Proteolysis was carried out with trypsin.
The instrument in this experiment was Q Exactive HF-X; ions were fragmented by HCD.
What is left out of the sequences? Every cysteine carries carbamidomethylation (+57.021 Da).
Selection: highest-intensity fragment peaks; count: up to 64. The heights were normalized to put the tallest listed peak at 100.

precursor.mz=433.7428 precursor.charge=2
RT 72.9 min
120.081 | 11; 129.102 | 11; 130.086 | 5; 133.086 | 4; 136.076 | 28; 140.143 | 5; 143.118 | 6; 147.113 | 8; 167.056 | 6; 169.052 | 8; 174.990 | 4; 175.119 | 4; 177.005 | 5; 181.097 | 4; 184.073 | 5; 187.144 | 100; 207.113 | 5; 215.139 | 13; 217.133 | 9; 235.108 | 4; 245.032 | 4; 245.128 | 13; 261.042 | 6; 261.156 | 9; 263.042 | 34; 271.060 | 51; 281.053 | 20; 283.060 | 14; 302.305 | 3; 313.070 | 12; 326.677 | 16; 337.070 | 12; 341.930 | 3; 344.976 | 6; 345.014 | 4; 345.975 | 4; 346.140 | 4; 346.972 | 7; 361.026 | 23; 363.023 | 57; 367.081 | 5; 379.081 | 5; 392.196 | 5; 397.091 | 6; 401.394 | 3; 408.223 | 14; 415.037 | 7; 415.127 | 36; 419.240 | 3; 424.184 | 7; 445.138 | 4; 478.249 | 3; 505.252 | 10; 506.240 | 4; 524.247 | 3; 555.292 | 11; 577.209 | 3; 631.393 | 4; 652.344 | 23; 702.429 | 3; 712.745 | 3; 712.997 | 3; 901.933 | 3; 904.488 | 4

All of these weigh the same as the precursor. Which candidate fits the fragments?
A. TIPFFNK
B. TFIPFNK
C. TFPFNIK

Final answer: A, TIPFFNK. Matched b and y fragment ions: 7 for A, 3 for B and 2 for C.

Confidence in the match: 0.99
Annotated peaks: 120.081 = imm(F); 129.102 = y1-H2O; 130.086 = y1-NH3; 147.113 = y1; 187.144 = a2; 215.139 = b2; 261.156 = y2; 326.677 = y5^2; 392.196 = int. PFF; 408.223 = y3; 506.240 = int. PFFN; 555.292 = y4; 652.344 = y5